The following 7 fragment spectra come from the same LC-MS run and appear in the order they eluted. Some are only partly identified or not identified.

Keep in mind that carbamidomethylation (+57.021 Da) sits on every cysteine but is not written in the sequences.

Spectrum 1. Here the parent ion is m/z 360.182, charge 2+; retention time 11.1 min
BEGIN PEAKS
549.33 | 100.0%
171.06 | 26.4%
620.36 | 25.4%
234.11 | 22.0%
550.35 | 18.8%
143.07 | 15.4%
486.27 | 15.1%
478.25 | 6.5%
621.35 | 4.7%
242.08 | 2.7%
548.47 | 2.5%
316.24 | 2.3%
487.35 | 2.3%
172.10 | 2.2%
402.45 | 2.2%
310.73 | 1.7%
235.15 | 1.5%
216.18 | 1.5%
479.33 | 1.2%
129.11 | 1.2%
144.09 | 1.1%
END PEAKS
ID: AGIEDSK [tentative, 40%]; else AVATS[+27.9949]DK [speculative, 10%]; else another sequence or form [tentative, 50%]
Fragment annotation, taking the likeliest candidate:
| m/z | ion |
|---|---|
| 234.11 | y2 |
| 486.27 | b5 |
| 478.25 | y4 |
| 242.08 | b3 |
| 487.35 | b5 isotope |
| 216.18 | y2-H2O |
| 479.33 | y4 isotope |

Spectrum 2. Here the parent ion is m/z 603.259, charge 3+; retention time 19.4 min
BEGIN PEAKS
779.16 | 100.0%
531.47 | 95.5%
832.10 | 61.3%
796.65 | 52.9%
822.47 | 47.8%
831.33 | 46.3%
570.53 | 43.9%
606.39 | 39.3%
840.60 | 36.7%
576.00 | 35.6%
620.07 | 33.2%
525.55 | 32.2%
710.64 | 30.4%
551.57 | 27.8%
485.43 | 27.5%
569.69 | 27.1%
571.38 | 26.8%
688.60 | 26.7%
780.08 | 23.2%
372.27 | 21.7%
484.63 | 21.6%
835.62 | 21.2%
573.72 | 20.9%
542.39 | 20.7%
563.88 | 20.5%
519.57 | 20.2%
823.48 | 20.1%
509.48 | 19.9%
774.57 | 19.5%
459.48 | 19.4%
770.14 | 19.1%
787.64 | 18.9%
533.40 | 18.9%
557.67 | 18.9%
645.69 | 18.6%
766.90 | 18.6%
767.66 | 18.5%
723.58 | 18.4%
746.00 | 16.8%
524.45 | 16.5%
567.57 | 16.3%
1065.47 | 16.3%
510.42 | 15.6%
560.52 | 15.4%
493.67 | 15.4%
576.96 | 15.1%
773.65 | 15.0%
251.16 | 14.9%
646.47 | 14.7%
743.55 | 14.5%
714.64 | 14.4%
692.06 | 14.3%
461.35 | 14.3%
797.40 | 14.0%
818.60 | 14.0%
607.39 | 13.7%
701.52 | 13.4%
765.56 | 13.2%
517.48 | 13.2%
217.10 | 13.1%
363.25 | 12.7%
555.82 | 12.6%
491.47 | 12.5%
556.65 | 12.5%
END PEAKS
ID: TDTS[+27.9949]HHDQDHPTFNK [fair, 80%]; else TDT[+27.9949]SHHDQDHPTFNK [speculative, 10%]
Same sequence; the site is what is uncertain.
Taxon: Homo sapiens
Fragment annotation, taking the likeliest candidate:
| m/z | ion |
|---|---|
| 531.47 | y13 3+ |
| 796.65 | y13 2+ |
| 822.47 | b7 |
| 831.33 | b14 2+ |
| 570.53 | b5 |
| 606.39 | y5 |
| 620.07 | y10 2+ |
| 551.57 | y9 2+ |
| 688.60 | y11 2+ |
| 823.48 | b7 isotope |
| 509.48 | y4 |
| 774.57 | b13 2+ |
| 533.40 | b9 2+ |
| 746.00 | y12 2+ |
| 524.45 | b9-H2O 2+ |
| 1065.47 | b9 |
| 743.55 | y6 |
| 692.06 | b12-H2O 2+ |
| 607.39 | y5 isotope |
| 765.56 | b13-H2O 2+ |
| 217.10 | b2 |

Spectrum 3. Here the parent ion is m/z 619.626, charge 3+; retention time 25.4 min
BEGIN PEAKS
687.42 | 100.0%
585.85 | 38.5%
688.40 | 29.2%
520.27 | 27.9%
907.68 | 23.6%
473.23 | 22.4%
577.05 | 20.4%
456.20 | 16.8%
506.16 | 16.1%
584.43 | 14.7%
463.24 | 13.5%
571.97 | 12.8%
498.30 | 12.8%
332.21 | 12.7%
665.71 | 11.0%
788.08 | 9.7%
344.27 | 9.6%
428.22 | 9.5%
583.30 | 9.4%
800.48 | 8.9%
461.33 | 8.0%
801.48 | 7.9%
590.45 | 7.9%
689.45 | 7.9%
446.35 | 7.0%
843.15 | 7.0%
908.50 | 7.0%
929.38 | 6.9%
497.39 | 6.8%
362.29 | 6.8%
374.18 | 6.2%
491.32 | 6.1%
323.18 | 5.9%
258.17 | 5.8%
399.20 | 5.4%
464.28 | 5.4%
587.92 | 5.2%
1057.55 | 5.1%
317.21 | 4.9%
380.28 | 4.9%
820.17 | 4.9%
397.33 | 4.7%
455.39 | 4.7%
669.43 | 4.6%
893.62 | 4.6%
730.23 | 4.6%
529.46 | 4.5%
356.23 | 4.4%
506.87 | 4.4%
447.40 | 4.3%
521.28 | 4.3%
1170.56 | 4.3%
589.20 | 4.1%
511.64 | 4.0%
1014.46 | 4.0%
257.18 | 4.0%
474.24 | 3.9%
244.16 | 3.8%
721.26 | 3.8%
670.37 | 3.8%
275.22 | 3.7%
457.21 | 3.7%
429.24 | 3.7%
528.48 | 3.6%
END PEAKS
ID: ATED[-18.0106]EGSEQKIPEATNR [speculative, 30%]; else ATE[-18.0106]DEGSEQKIPEATNR [speculative, 30%]; else AT[-18.0106]EDEGSEQKIPEATNR [speculative, 15%]; else ATEDEGSE[-18.0106]QKIPEATNR [speculative, 5%]; else another sequence or form [speculative, 20%]
Same sequence; the site is what is uncertain.
Fragment annotation, taking the likeliest candidate:
| m/z | ion |
|---|---|
| 687.42 | y6 |
| 585.85 | b11 2+ |
| 688.40 | y6 isotope |
| 577.05 | b11-H2O 2+ |
| 584.43 | y10-H2O 2+ |
| 665.71 | y12 2+ |
| 344.27 | y6 2+ |
| 800.48 | y7 |
| 461.33 | y4 |
| 590.45 | y5 |
| 843.15 | y15 2+ |
| 929.38 | b9 |
| 399.20 | b4 |
| 1057.55 | b10 |
| 669.43 | y6-H2O |
| 893.62 | y16 2+ |
| 1170.56 | b11 |

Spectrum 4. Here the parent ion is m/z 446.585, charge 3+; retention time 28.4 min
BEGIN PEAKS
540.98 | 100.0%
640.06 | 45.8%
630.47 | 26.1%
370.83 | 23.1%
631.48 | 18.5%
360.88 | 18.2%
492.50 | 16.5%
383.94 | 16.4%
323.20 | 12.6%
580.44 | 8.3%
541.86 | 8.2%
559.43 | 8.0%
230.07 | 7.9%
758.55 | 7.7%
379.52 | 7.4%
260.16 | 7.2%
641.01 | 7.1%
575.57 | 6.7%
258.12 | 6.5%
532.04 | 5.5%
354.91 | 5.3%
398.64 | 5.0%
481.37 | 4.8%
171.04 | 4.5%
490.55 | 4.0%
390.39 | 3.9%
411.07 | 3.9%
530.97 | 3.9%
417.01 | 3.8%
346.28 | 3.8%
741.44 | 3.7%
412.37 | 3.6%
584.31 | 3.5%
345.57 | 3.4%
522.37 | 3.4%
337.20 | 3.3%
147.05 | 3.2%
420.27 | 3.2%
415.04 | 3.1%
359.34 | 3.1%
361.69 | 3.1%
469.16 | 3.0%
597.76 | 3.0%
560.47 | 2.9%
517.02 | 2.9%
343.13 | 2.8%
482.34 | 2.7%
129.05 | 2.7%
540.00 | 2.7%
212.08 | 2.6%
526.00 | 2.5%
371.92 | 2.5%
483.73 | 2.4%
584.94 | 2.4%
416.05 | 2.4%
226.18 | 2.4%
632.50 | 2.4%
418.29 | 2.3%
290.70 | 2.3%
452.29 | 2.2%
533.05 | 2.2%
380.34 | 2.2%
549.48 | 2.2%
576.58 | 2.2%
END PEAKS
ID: ST[-18.0106]SPPKQAEAVLK [tentative, 55%]; else S[-18.0106]TSPPKQAEAVLK [speculative, 25%]; else STS[-18.0106]PPKQAEAVLK [speculative, 5%]
Same sequence; the site is what is uncertain.
Taxon: Homo sapiens
Fragment annotation, taking the likeliest candidate:
| m/z | ion |
|---|---|
| 540.98 | y10 2+ |
| 630.47 | y6 |
| 370.83 | y7-H2O 2+ |
| 360.88 | y10 3+ |
| 492.50 | y9 2+ |
| 580.44 | b6 |
| 559.43 | y5 |
| 758.55 | y7 |
| 260.16 | y2 |
| 258.12 | b3 |
| 171.04 | b2 |
| 359.34 | y3 |
| 560.47 | y5 isotope |
| 452.29 | b5 |

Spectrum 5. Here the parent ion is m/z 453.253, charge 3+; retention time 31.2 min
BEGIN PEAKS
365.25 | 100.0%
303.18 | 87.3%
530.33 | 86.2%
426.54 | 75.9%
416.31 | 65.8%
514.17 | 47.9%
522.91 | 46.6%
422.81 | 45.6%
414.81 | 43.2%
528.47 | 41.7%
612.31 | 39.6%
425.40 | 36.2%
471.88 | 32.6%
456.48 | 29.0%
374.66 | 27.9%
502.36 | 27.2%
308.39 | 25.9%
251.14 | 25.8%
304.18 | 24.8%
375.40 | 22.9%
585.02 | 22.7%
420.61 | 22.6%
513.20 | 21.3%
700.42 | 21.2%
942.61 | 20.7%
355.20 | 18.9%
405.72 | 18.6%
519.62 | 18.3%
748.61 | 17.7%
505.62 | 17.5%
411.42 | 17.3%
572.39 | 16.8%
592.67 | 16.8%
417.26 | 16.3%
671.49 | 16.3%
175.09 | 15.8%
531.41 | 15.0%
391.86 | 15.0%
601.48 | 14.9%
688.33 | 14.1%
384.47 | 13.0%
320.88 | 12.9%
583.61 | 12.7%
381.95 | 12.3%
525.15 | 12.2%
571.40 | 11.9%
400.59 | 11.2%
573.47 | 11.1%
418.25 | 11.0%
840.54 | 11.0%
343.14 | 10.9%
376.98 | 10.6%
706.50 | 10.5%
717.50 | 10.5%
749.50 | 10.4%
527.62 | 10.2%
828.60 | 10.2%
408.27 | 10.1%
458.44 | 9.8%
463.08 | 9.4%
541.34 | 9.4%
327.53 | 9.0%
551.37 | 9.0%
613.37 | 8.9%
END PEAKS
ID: KLTIS[+27.9949]EQNIQR [good, 85%]; else another sequence or form [speculative, 15%]
Calculated monoisotopic mass: 1356.7361 Da | Intensity explained: 30% | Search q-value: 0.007 | Taxon: Homo sapiens
Fragment annotation:
| m/z | ion |
|---|---|
| 303.18 | y2 |
| 530.33 | y4 |
| 416.31 | y3 |
| 414.81 | b7 2+ |
| 528.47 | b9 2+ |
| 471.88 | b8 2+ |
| 700.42 | b6 |
| 942.61 | b8 |
| 417.26 | y3 isotope |
| 175.09 | y1 |
| 531.41 | y4 isotope |
| 571.40 | b5 |

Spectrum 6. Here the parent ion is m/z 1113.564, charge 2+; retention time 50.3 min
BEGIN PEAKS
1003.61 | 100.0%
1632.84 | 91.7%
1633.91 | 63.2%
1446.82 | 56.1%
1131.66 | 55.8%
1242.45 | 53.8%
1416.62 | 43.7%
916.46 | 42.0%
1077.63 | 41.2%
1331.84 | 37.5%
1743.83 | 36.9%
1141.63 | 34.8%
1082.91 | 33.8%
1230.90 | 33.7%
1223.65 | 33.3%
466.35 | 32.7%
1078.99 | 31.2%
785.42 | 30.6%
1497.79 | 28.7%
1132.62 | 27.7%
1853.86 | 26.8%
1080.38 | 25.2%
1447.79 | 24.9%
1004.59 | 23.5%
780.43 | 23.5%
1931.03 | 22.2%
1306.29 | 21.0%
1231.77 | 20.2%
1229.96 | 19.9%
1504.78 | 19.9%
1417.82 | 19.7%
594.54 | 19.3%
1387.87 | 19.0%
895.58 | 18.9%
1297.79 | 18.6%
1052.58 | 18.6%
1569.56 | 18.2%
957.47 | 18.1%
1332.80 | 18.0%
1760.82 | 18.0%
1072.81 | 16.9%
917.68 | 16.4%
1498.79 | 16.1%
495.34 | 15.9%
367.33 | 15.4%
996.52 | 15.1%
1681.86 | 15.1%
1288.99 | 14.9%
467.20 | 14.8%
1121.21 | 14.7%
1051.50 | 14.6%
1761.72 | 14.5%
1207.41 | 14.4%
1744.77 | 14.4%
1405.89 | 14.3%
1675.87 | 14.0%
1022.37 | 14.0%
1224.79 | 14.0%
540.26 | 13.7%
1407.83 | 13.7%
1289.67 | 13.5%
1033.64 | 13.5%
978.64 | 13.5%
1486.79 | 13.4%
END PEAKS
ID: VPVAVQGEDTVQSLT[+27.9949]QGDGVAK [speculative, 35%]; else another sequence or form [fair, 65%]
Fragment annotation:
| m/z | ion |
|---|---|
| 1003.61 | y10 |
| 1632.84 | y16 |
| 1633.91 | y16 isotope |
| 1446.82 | y14 |
| 1131.66 | y11 |
| 916.46 | y9 |
| 1077.63 | b11-H2O |
| 1331.84 | y13 |
| 1743.83 | y17-NH3 |
| 1230.90 | y12 |
| 1223.65 | b12 |
| 466.35 | b5 |
| 785.42 | y8-H2O |
| 1132.62 | y11 isotope |
| 1447.79 | y14 isotope |
| 1004.59 | y10 isotope |
| 780.43 | b8 |
| 1931.03 | y19 |
| 1231.77 | y12 isotope |
| 594.54 | b6 |
| 895.58 | b9 |
| 1332.80 | y13 isotope |
| 1760.82 | y17 |
| 367.33 | b4 |
| 996.52 | b10 |
| 1761.72 | y17 isotope |
| 1744.77 | y17-NH3 isotope |
| 1405.89 | b14-H2O |
| 1224.79 | b12 isotope |
| 978.64 | b10-H2O |

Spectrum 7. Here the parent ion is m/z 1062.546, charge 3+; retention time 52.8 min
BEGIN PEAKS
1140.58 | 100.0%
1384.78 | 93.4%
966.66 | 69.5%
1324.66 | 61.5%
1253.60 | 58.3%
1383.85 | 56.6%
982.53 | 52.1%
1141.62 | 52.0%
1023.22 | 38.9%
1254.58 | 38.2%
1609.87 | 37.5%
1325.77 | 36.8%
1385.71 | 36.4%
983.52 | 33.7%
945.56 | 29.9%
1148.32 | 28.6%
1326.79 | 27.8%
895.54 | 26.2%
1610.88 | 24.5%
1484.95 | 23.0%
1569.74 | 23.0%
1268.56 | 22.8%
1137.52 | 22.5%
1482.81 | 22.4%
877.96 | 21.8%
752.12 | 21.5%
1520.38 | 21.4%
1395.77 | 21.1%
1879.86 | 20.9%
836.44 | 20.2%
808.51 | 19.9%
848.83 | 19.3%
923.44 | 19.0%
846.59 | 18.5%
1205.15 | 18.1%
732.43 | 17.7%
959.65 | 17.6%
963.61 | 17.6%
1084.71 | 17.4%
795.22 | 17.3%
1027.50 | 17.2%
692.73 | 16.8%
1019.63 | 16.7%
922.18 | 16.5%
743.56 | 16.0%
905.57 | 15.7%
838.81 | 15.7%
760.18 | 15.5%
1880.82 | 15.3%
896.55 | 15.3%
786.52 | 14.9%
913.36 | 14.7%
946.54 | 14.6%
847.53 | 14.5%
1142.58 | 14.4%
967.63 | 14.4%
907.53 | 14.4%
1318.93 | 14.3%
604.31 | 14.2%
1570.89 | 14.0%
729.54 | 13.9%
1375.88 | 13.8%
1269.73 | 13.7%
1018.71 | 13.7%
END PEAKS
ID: no confident match

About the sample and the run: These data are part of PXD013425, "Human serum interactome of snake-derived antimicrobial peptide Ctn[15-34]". Sampled organism(s): Homo sapiens. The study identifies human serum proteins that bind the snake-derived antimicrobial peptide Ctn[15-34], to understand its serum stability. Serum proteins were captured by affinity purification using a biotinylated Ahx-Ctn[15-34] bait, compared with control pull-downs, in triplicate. Proteins were proteolysed with trypsin. Mass spectrometer: LTQ Orbitrap Velos. Fragmentation method: CID. Fragment tolerance: 0.5 m/z.